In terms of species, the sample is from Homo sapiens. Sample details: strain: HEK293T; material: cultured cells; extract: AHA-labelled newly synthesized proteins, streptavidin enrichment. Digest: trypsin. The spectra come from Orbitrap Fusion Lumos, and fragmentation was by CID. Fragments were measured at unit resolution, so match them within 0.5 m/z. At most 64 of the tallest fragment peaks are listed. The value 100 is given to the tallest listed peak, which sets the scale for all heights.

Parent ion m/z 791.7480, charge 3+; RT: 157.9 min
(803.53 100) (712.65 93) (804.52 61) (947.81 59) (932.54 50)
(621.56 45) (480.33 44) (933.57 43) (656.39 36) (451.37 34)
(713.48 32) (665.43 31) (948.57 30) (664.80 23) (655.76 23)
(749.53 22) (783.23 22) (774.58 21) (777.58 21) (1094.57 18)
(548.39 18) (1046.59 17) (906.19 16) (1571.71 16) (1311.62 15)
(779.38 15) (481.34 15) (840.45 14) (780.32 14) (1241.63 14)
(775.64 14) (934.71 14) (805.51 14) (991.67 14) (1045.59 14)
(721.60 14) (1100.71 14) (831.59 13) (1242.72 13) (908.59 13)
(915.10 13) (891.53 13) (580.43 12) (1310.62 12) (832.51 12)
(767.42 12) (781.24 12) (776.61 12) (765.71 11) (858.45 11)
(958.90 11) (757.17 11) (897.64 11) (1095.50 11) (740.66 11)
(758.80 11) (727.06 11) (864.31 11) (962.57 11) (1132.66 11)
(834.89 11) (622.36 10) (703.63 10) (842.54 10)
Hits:
#1 (+304.21)-MSLIDDDFSLEPLISAFR [0.90]
Elemental formula: C101[13C]7H170N22[15N]2O33S
Monoisotopic mass: 2372.2258 Da
Matched intensity: 45%
Bonds covered: 7 of 17
Protein: G-protein coupled receptor-associated sorting protein 2 (GPRASP2, Q96D09)
Position in protein: 796-813
Taxon: Homo sapiens
Precursor neutral mass: 2372.222 Da
Ions assigned:
y4	480.33
y4 isotope	481.34
b8++	621.56
b9++	664.80
b10-H2O++	712.65
b10++	721.60
b4	749.53
y7	803.53
y7 isotope	804.52
y8	932.54
b14++	947.81
y9	1045.59
b7	1094.57
b7 isotope	1095.50
y10	1132.66
b8	1241.63
b8 isotope	1242.72
b9-H2O	1310.62